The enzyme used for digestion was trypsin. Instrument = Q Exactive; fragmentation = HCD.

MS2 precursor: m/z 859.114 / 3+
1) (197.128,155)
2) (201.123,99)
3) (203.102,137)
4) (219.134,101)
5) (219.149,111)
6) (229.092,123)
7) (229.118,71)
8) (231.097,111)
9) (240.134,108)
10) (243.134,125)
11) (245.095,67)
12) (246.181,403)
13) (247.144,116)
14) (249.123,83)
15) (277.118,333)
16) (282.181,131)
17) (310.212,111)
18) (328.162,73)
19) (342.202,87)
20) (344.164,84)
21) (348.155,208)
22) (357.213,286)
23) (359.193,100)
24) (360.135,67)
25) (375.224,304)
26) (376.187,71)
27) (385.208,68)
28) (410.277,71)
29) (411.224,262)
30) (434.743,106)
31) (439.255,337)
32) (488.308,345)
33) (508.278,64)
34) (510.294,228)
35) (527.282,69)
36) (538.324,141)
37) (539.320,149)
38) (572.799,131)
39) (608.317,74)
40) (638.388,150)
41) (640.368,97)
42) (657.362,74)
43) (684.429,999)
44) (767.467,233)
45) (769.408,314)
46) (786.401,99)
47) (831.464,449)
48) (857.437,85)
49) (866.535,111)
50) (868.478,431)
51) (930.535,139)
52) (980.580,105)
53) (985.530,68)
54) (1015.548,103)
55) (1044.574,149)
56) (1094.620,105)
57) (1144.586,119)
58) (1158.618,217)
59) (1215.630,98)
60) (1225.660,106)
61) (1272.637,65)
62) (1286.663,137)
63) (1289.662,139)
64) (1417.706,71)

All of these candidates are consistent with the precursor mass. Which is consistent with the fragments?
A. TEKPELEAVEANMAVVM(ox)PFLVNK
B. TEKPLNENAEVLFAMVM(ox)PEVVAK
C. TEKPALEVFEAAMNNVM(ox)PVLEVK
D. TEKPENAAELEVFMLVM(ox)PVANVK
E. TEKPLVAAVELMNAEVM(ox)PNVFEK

C, sequence TEKPALEVFEAAMNNVM(ox)PVLEVK. How many b and y ions match? 2 for A, 2 for B, 25 for C, 3 for D and 2 for E.

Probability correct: 99%
Labelled peaks:
684.43	y6
831.46	y7
868.48	b8
246.18	y2
488.31	y4
439.26	internal PVLE
277.12	internal FE
769.41	b7
375.22	y3
357.21	y3-H2O
411.22	internal PALE
767.47	y7-CH4SO
510.29	internal PALEV
1158.62	y10
348.16	internal FEA
197.13	internal PV
1044.57	y9
538.32	internal PVLEV
1289.66	y11
930.54	y8
203.10	a2
1286.66	b12
572.80	b10²⁺
282.18	internal PAL
243.13	internal LE
229.09	internal NN
1144.59	b10
247.14	internal VF
866.54	y8-CH4SO
219.15	internal VF-CO
310.21	internal PVL
231.10	b2
1225.66	y11-CH4SO
434.74	b8²⁺
1094.62	y10-CH4SO
980.58	y9-CH4SO
1015.55	b9
359.19	b3
201.12	internal EV-CO
1215.63	b11
640.37	b6
342.20	internal LEV
344.16	internal VM(ox)P
249.12	internal FE-CO
657.36	internal PALEVF
608.32	b11²⁺
328.16	internal NNV
376.19	internal EVF
1417.71	b13
410.28	internal KPAL
229.12	internal EV
527.28	b5
385.21	b7²⁺
245.10	internal M(ox)P
360.14	internal MNN
1272.64	y11-NH3
508.28	b9²⁺